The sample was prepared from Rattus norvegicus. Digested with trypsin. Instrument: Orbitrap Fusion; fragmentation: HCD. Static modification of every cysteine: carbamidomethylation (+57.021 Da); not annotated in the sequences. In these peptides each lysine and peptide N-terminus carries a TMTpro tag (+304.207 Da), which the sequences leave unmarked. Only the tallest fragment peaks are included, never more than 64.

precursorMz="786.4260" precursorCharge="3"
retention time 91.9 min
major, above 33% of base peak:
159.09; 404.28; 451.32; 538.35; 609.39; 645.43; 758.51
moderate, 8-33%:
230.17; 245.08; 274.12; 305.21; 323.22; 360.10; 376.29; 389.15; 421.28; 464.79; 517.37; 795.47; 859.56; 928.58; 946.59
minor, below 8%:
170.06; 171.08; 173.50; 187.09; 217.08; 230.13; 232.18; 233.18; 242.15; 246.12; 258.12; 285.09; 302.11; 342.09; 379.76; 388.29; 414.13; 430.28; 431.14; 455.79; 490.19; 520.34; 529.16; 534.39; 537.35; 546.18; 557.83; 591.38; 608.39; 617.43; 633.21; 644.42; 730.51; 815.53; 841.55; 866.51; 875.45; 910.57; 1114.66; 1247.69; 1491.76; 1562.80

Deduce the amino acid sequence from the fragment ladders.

Since the precursor at m/z 786.4260 has charge 3+, its neutral mass is 2356.256 Da.

Stepping through the y ions from the C-terminus, beginning from water plus a proton (19.018):
y1 451.32: +432.30 = K(+304.21)
y2 538.35: +87.03 = S
y3 609.39: +71.04 = A
y4 795.47: +186.08 = W
y5 866.51: +71.04 = A
From: last y ion; to: whole peptide (MH+); difference: 1490.75 = an open gap

b-ion ladder, read starting at the N-terminus, from a single proton (1.007):
b1 404.28: +403.27 = V with the terminal +304.21
b2 517.37: +113.09 = L/I
b3 645.43: +128.06 = Q
b4 758.51: +113.08 = L/I
b5 859.56: +101.05 = T
b6 946.59: +87.03 = S
b8 1247.69: +301.10 = a gap that may be D + W (this step gives no order)
b10 1491.76: +244.07 = a gap that may be D + E, or M(+15.99) + P (this step gives no order)
b11 1562.80: +71.04 = A

From these steps alone: VLQLTS{301.10}{244.07}AWASK. Read L as L or I.

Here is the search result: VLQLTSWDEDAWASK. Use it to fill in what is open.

WD weighs 301.106, for the gap of 301.10.
ED weighs 244.070, for the gap of 244.07.
Its calculated mass is 2356.256 Da, and the precursor gives 2356.256.

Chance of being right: 99%
Marked peaks: 451.32 y1+, 538.35 y2+, 609.39 y3+, 795.47 y4+, 866.51 y5+, 404.28 b1+, 517.37 b2+, 645.43 b3+, 758.51 b4+, 859.56 b5+, 946.59 b6+, 1247.69 b8+, 1491.76 b10+, 1562.80 b11+, 520.34 y2-H2O+, 591.38 y3-H2O+, 841.55 b5-H2O+, 928.58 b6-H2O+, 1114.66 b7-H2O+, 376.29 a1+, 617.43 a3+, 730.51 a4+, 217.08 int(DE-CO), 230.13 int(AW-CO), 242.15 int(LQ), 245.08 int(DE), 246.12 int(SW-CO), 258.12 int(AW), 274.12 int(SW), 302.11 int(WD), 342.09 int(DED-H2O), 360.10 int(DED), 389.15 int(SWD), 431.14 int(DEDA), 490.19 int(TSWD), 546.18 int(WDED), 159.09 W immonium, 305.21 cleaved tag